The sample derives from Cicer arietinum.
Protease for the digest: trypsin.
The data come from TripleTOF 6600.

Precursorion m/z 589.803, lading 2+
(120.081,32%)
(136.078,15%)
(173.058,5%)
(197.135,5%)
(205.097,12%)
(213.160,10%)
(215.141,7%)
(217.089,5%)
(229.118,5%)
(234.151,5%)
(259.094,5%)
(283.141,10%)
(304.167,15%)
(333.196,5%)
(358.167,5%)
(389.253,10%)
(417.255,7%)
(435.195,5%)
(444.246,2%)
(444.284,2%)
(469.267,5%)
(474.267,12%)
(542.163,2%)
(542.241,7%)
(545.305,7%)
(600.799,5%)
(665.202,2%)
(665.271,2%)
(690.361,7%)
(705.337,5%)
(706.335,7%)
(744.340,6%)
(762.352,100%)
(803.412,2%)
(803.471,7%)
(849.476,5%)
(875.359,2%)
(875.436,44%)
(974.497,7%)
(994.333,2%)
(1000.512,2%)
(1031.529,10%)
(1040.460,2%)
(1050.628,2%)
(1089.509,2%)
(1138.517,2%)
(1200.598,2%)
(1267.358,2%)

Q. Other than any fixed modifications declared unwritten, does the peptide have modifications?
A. Yes, namely carbamidomethylation on C6.

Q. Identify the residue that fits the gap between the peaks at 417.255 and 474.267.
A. Subtraction gives 57.012, which matches the residue mass of glycine (G) (57.021).

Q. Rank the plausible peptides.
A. FGVIGC(+57.02)ADIAR, probability 0.99

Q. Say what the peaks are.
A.
| m/z | ion |
|---|---|
| 545.305 | y5 |
| 762.352 | y7 |
| 875.436 | y8 |
| 974.497 | y9 |
| 1031.529 | y10 |
| 205.097 | b2 |
| 304.167 | b3 |
| 417.255 | b4 |
| 474.267 | b5 |
| 705.337 | b7 |
| 744.340 | y7-H2O |
| 389.253 | a4 |
| 213.160 | internal VI |
| 229.118 | internal DI |
| 120.081 | imm(F) |

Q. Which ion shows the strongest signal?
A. You are looking at y7 at m/z 762.352, which corresponds to the last 7 residues (GCADIAR), charge 1+.

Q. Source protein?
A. Uncharacterized oxidoreductase At4g09670-like (LOC101496920, A0A1S2XIK8), residues 9 to 19.